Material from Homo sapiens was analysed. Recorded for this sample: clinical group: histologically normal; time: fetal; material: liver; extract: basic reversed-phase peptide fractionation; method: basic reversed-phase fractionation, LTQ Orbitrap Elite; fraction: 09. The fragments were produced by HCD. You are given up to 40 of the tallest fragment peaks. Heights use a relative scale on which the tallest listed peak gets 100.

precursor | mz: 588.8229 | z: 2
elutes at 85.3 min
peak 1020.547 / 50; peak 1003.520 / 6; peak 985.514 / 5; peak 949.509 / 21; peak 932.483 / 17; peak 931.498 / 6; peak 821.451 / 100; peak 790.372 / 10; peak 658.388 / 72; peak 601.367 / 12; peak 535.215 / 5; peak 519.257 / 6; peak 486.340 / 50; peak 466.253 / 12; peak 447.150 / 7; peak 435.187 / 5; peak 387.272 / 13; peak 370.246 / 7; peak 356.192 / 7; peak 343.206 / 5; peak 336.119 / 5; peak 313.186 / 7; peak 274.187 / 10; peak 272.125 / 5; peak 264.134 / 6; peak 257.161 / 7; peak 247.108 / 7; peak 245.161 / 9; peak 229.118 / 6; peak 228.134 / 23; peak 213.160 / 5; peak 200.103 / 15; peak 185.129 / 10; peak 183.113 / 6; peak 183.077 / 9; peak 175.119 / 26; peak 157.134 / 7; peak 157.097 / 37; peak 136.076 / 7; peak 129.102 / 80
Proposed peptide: (carb)-IAQYGDVLVR (0.99)
Modified residues: carbamylation on the N-terminus
Calculated monoisotopic mass: 1175.6299 Da
Matched intensity: 87%
Bond coverage: 9 of 9
Measured neutral mass: 1175.631 Da
Residues whose order the peaks leave open: none
Peak assignments: {"175.119": "y1", "274.187": "y2", "387.272": "y3", "486.340": "y4", "601.367": "y5", "658.388": "y6", "821.451": "y7", "949.509": "y8", "1020.547": "y9", "157.097": "b1", "228.134": "b2", "356.192": "b3", "519.257": "b4", "790.372": "b7", "257.161": "y2-NH3", "370.246": "y3-NH3", "931.498": "y8-H2O", "932.483": "y8-NH3", "466.253": "y8-H2O^2+", "1003.520": "y9-NH3", "129.102": "a1", "200.103": "int AQ", "213.160": "int VL", "272.125": "int GDV", "336.119": "int YGD", "435.187": "int YGDV", "136.076": "Y immonium"}